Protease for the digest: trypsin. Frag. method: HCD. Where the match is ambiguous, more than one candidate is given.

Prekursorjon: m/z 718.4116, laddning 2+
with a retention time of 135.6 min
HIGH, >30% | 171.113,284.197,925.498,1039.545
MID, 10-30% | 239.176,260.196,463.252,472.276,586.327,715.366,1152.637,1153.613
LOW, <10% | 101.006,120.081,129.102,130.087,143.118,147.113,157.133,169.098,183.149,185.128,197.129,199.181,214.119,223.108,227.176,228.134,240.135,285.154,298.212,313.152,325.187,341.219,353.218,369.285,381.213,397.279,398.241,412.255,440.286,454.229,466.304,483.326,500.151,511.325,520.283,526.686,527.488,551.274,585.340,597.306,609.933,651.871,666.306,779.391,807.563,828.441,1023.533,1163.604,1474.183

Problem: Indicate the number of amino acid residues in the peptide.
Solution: Number of residues: 13.

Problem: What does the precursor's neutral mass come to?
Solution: 1434.809 Da, obtained as 2 × (m/z − 1.00728).

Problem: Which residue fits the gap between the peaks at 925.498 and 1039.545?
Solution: The gap is 114.047, which matches asparagine (N), residue mass 114.043.

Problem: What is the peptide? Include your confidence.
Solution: VALLNPIENPDLK
Reliability: firm

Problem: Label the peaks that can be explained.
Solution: y1-H2O 129.102, y1-NH3 130.087, a2 143.118, y1 147.113, internal AL-CO 157.133, b2 171.113, internal AL 185.128, internal LL-CO 199.181, internal LL 227.176, internal LN 228.134, y2 260.196, b3 284.197, internal ALL 298.212, internal LNP 325.187, internal LLN 341.219, a4 369.285, b4 397.279, internal ALLN 412.255, internal NPIE 454.229, y8^2 463.252, y4 472.276, a5 483.326, b5 511.325, y9^2 520.283, y5 586.327, internal PIENPD 666.306, y6 715.366, y7 828.441, y8 925.498, y9 1039.545, y10 1152.637

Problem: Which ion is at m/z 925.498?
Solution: That peak, m/z 925.498, is y8: the last 8 residues (PIENPDLK), charge 1+.

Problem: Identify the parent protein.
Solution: Store-operated calcium entry regulator STIMATE (STIMATE, Q86TL2), residues 181 to 193.